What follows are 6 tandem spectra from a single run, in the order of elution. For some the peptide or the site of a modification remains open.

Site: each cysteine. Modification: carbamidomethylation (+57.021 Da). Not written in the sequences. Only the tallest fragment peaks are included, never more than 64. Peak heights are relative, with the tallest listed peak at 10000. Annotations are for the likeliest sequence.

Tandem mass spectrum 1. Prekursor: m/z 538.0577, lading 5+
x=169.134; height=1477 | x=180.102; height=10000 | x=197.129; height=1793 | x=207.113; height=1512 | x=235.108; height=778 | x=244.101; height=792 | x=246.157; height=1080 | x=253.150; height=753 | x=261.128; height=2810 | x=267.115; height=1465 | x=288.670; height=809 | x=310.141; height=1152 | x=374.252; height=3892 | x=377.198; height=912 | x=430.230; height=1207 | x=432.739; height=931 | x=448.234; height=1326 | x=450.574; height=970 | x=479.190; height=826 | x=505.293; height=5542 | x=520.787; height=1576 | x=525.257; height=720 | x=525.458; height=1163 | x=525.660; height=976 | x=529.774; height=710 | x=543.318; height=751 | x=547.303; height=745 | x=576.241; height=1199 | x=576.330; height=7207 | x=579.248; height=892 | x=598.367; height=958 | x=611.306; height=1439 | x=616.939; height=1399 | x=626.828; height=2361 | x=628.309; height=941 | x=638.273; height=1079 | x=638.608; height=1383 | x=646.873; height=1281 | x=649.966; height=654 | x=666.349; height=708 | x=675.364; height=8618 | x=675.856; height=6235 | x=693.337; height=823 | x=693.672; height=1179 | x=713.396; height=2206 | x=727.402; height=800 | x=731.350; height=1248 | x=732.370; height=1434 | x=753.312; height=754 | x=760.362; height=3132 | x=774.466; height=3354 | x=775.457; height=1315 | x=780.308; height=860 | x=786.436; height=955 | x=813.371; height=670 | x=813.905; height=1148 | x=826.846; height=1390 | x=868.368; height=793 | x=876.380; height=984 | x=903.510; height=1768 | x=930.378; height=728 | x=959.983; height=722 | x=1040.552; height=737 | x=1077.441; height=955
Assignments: 576.330 = y5; 505.293 = y4; 374.252 = y3; 774.466 = y7; 760.362 = y19+++; 261.128 = b2; 626.828 = y11++; 197.129 = b2-CH4SO; 903.510 = y8; 520.787 = y9++; 207.113 = int(FS-CO); 732.370 = y13++; 638.608 = b15+++ 13C; 731.350 = y18+++; 576.241 = int(PPDHE); 693.672 = y17+++ 13C; 525.458 = parent-CH4SO^5 13C; 310.141 = int(PPD); 813.905 = y14++; 638.273 = b15+++; 525.660 = parent-CH4SO^5 13C2; 450.574 = y12+++; 479.190 = int(PDHE); 693.337 = y17+++; 288.670 = y5++; 868.368 = b7-CH4SO; 235.108 = int(FS); 253.150 = y4++; 525.257 = parent-CH4SO^5; 666.349 = y12-H2O++
Candidates, best first: {"LM[Oxidation]FSNCYKYNPPDHEVVAMARK": "99%"}
Mods: oxidation on M2
Explained intensity: 49%
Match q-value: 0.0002

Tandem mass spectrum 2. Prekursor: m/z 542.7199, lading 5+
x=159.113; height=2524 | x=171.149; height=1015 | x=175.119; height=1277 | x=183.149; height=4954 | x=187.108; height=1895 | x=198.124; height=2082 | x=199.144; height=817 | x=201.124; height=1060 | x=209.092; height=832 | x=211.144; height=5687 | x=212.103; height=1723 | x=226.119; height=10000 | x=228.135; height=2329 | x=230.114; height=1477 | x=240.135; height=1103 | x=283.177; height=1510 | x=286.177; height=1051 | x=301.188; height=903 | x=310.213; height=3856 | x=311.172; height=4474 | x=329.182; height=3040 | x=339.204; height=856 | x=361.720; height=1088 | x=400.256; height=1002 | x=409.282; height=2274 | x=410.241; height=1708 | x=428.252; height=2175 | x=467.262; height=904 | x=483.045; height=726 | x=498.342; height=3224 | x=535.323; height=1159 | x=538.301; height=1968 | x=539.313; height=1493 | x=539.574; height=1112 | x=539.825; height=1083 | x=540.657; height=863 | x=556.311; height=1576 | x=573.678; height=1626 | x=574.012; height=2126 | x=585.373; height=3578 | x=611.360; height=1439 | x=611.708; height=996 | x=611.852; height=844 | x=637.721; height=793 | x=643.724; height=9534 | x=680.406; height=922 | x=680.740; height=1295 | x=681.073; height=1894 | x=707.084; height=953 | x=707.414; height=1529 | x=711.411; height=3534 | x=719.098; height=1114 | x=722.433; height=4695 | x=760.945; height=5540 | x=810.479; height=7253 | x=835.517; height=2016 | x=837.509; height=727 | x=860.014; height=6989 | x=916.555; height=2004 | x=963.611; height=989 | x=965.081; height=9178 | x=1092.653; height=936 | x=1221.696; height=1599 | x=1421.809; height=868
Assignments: no ion series assigned
Candidates, best first: not identified

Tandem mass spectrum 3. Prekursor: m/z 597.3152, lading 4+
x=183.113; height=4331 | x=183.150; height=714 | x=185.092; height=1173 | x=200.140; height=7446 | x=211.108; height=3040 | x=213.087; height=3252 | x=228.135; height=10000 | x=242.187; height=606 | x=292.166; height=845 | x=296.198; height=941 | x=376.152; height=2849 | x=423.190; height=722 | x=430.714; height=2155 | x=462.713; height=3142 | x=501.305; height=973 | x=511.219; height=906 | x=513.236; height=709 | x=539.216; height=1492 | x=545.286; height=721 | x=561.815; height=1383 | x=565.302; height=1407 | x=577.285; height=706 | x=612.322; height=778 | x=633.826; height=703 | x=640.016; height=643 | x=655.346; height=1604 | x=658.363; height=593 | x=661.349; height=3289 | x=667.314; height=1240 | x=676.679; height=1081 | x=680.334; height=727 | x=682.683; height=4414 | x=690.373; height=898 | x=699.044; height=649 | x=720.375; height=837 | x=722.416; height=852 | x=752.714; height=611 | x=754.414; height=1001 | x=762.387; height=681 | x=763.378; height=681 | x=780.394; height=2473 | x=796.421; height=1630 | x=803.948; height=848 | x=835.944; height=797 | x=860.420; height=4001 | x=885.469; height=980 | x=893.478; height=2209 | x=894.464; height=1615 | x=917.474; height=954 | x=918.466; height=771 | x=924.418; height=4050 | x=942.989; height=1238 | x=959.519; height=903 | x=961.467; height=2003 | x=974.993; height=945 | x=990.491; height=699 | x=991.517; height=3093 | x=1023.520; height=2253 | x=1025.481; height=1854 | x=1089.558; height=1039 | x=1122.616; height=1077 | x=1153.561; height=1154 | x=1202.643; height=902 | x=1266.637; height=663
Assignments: 228.135 = b2; 200.140 = a2; 682.683 = y17+++; 924.418 = y8; 860.420 = y8-CH4SO; 213.087 = int(PD); 462.713 = y8++; 991.517 = y17-CH4SO++; 211.108 = b2-NH3; 376.152 = int(PDY); 780.394 = int(PDYYKI); 1023.520 = y17++; 430.714 = y8-CH4SO++; 961.467 = y9-CH4SO; 539.216 = int(PDYY); 565.302 = y5; 667.314 = int(PDYYK); 942.989 = y16-CH4SO++; 185.092 = int(PD-CO); 1153.561 = y10; 1089.558 = y10-CH4SO; 754.414 = y13++; 501.305 = y5-CH4SO; 917.474 = y15++; 974.993 = y16++; 1202.643 = y11-CH4SO; 690.373 = y12++; 722.416 = y13-CH4SO++; 803.948 = y14-CH4SO++; 292.166 = int(YK); 720.375 = y18+++; 835.944 = y14++; 680.334 = y6; 545.286 = y10-CH4SO++; 513.236 = y9++; 577.285 = y10++; 633.826 = y11++; 990.491 = b8-NH3; 1266.637 = y11; 242.187 = y2-H2O
Candidates, best first: {"LNLPDYYKIIKTPM[Oxidation]DM[Oxidation]GTIK": "99%"}
Mods: oxidation on M14 and oxidation on M16
Explained intensity: 72%
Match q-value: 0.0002

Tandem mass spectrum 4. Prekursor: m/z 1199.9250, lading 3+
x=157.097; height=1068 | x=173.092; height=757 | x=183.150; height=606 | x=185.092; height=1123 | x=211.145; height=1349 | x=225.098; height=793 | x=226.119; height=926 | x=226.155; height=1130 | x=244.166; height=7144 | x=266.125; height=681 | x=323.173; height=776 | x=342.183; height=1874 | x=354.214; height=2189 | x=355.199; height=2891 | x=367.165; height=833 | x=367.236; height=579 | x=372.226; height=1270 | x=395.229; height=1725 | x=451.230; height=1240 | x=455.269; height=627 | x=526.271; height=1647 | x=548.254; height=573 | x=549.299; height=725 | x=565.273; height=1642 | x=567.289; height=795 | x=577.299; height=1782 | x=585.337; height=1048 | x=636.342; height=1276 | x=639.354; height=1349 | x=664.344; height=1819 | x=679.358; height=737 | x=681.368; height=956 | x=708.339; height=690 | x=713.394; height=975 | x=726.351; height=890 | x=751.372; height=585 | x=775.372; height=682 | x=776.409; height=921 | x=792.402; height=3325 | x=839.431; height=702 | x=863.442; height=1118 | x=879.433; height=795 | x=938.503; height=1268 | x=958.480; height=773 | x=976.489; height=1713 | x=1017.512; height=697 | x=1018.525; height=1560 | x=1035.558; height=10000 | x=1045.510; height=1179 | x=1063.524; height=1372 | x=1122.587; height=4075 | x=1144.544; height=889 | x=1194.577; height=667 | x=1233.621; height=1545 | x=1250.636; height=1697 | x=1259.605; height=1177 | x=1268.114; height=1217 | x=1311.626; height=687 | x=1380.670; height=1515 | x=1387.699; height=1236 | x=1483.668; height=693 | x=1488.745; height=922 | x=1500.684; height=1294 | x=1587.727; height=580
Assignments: 1035.558 = y9; 244.166 = y2; 1122.587 = y10; 355.199 = y3-NH3; 354.214 = y3-H2O; 342.183 = int(PLM); 664.344 = int(PPQQNV); 577.299 = b6-H2O; 395.229 = int(PSPL); 976.489 = b9; 1250.636 = y11; 526.271 = int(PSPLM); 565.273 = int(PPQQN); 1018.525 = y9-NH3; 1233.621 = y11-NH3; 1063.524 = b10; 211.145 = int(PL); 639.354 = int(PSPLMI); 372.226 = y3; 938.503 = y8; 451.230 = int(PPQQ); 1387.699 = y12; 1268.114 = y22++; 1045.510 = b10-H2O; 1259.605 = y22-NH3++; 226.155 = y2-H2O; 185.092 = int(PS); 157.097 = int(PS-CO); 585.337 = y5; 713.394 = y6; 226.119 = int(PQ); 1488.745 = y13; 726.351 = b7; 367.165 = b4-H2O; 567.289 = int(PQQNV); 225.098 = int(HS); 323.173 = int(PPQ); 958.480 = b9-H2O; 173.092 = a2; 679.358 = int(PLMIHS); 839.431 = b8; 708.339 = b7-H2O; 1311.626 = y23++; 266.125 = int(HQ); 455.269 = int(PLMI); 183.150 = int(PL-CO)
Candidates, best first: {"EAPSPLMIHSPQMSQFQSLTHQSPPQQNVQPK": "90%"}
Mods: none
Explained intensity: 80%
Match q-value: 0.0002

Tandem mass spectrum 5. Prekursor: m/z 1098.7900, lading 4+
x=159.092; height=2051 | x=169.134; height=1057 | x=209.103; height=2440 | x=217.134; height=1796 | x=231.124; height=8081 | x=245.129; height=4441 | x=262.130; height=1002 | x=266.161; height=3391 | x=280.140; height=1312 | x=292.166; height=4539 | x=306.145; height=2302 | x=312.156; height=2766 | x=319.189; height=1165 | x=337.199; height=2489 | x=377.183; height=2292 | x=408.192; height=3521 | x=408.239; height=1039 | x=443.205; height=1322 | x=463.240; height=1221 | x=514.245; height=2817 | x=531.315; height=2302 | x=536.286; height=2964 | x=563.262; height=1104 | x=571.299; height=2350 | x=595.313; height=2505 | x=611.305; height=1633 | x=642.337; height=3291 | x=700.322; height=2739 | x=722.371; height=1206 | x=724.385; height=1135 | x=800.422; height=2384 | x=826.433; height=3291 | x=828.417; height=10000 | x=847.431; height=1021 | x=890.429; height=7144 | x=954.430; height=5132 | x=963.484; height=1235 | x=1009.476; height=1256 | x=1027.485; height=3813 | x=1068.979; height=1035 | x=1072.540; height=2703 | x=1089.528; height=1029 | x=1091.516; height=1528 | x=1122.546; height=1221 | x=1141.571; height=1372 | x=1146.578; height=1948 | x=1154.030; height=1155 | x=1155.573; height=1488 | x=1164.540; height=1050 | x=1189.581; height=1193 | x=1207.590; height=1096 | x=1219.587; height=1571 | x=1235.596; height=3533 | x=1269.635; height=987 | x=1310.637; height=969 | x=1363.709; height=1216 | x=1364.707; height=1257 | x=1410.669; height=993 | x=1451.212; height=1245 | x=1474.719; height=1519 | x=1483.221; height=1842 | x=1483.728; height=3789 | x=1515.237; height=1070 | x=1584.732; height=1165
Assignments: 828.417 = b7; 890.429 = y8-CH4SO; 954.430 = y8; 1027.485 = y9-CH4SO; 1483.728 = y26-CH4SO++ 13C; 1235.596 = b10; 408.192 = int(PFY); 266.161 = b2; 642.337 = b6; 536.286 = int(PFYK); 312.156 = int(PVD); 1072.540 = b9; 595.313 = y5; 337.199 = b3; 800.422 = a7; 571.299 = b5; 306.145 = int(AAY); 531.315 = y5-CH4SO; 377.183 = int(AAYA); 159.092 = imm W; 1483.221 = y26-CH4SO++; 611.305 = int(PVDVEA); 1219.587 = y10; 443.205 = int(HAAY); 280.140 = int(HAA); 1364.707 = b11 13C; 463.240 = b8++; 1363.709 = b11; 722.371 = b12-NH3++; 319.189 = b3-H2O; 1515.237 = y26++; 408.239 = b4
Candidates, best first: {"KHAAYAWPFYKPVDVEALGLHDYCDIIKHPM[Oxidation]DM[Oxidation]STIK": "90%"}
Mods: oxidation on M31 and oxidation on M33
Explained intensity: 59%
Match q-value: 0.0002

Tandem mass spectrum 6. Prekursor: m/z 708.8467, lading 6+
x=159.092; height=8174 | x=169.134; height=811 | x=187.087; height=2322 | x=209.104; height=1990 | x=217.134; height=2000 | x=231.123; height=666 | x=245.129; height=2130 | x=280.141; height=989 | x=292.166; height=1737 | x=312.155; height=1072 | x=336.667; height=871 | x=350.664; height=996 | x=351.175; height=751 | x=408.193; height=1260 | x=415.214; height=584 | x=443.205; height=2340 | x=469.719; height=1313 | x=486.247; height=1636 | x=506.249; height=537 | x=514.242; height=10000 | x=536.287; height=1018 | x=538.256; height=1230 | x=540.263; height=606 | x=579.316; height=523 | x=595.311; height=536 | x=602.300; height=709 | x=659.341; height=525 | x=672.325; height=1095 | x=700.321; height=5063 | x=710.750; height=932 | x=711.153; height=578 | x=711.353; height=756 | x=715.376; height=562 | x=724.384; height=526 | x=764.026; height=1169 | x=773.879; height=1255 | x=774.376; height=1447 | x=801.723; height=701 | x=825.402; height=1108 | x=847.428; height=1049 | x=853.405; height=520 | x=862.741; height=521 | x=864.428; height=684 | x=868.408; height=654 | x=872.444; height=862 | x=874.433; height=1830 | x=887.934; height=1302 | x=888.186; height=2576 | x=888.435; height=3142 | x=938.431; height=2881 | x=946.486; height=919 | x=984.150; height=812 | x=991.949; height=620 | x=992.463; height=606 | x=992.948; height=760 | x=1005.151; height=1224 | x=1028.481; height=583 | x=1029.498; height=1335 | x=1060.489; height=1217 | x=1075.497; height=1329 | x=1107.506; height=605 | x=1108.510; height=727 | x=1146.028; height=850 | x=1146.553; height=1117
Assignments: 514.242 = b5; 159.092 = imm W; 700.321 = b6; 938.431 = y8; 443.205 = b4; 245.129 = int(PF); 217.134 = int(PF-CO); 209.104 = b2; 874.433 = y8-CH4SO; 292.166 = int(YK); 486.247 = a5; 774.376 = b13++ 13C; 1075.497 = y9; 469.719 = y8++; 887.934 = b15++; 408.193 = int(PFY); 773.879 = b13++; 538.256 = y9++; 1005.151 = y26+++; 1060.489 = y17++; 764.026 = y19+++; 825.402 = y21+++; 672.325 = a6; 312.155 = int(PVD); 536.287 = int(PFYK); 350.664 = b6++; 280.141 = b3; 1108.510 = y18-NH3++; 602.300 = y10++; 801.723 = y20+++; 868.408 = y22+++; 991.949 = y16++; 540.263 = int(PVDVE); 1107.506 = b9; 1028.481 = y17-CH4SO++; 715.376 = y12++; 506.249 = y9-CH4SO++; 579.316 = y5
Candidates, best first: {"HAAYAWPFYKPVDVEALGLHDYCDIIKHPM[Oxidation]DMSTIK": "55%", "HAAYAWPFYKPVDVEALGLHDYCDIIKHPMDM[Oxidation]STIK": "45%"}

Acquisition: The sample was taken from Homo sapiens. The peptides result from digestion with trypsin. Note that the data were acquired on Orbitrap Fusion Lumos with HCD fragmentation.